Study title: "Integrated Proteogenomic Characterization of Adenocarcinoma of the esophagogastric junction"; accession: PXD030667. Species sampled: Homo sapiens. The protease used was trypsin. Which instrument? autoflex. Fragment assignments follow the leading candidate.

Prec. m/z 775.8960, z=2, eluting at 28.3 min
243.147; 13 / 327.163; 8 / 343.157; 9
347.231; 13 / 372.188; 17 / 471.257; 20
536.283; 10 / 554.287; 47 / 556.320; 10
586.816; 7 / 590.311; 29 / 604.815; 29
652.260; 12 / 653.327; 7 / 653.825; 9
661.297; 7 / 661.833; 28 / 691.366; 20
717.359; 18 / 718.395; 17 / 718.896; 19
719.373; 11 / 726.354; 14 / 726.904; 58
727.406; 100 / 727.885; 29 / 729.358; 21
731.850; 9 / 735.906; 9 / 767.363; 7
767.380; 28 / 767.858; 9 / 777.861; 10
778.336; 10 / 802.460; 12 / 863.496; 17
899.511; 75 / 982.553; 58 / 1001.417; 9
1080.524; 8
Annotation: 343.157 b3, 347.231 y3, 372.188 int. ENK, 471.257 b4, 554.287 b5-H3PO4, 590.311 y5, 604.815 y10++, 652.260 b5, 653.327 y11-NH3++, 653.825 y11-NH3++ 13C, 661.833 y11++, 717.359 y12-H2O++, 726.354 y12++, 726.904 parent-H3PO4++, 727.406 parent-H3PO4++ 13C, 767.380 parent-NH3++, 802.460 y7, 863.496 b8-H3PO4, 899.511 y8, 982.553 y9-H3PO4, 1080.524 y9
Hits: {"VENKT(ph)PLVNESLK": "99%"}
Elemental formula: C64H112N17O25P; Calculated monoisotopic mass: 1549.7753 Da; Share of listed intensity explained: 72%; Bond coverage: 8 of 12; Measured neutral mass: 1549.777 Da; Order not fixed by the main ion series: L7-V8, N9-E10, S11-K13